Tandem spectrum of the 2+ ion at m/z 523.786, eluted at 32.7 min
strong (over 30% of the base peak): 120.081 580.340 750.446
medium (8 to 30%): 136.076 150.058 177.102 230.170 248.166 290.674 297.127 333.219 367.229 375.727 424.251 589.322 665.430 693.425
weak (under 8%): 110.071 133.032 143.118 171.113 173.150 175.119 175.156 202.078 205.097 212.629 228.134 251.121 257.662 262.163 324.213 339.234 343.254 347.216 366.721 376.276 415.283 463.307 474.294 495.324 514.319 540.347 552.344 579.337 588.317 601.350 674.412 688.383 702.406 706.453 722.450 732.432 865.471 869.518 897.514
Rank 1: (tmt)-HGVGLGFM
Reliability: 0.98
Chemical formula: C45[13C]4H76N11[15N]O11S
Cleavages seen: 6 of 7
Measured neutral mass: 1045.557 Da
Peptide ends: one end was not made by the enzyme
Stretches of unproven order: V3-G4
Labelled peaks: 120.081 immonium F | 580.340 b4 | 750.446 b6 | 150.058 y1 | 290.674 b4 2+ | 177.102 internal GF-CO | 424.251 b2 | 693.425 b5 | 230.170 tag ion | 375.727 b6 2+ | 665.430 a5 | 367.229 b1 | 297.127 y2 | 495.324 a3 | 110.071 immonium H | 869.518 a7 | 205.097 internal GF | 347.216 b5 2+ | 143.118 internal GL-CO | 722.450 a6 | 897.514 b7 | 339.234 a1 | 366.721 b6-H2O 2+ | 171.113 internal GL | 228.134 internal GLG | 552.344 a4 | 732.432 b6-H2O

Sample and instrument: The sample comes from Chryseobacterium sp. P567. Sample details: strain: WX1; material: cells; time: 24 h; medium: doxycycline degradation medium. Digest: trypsin. MS instrument: Orbitrap Exploris 480 | fragmentation: HCD.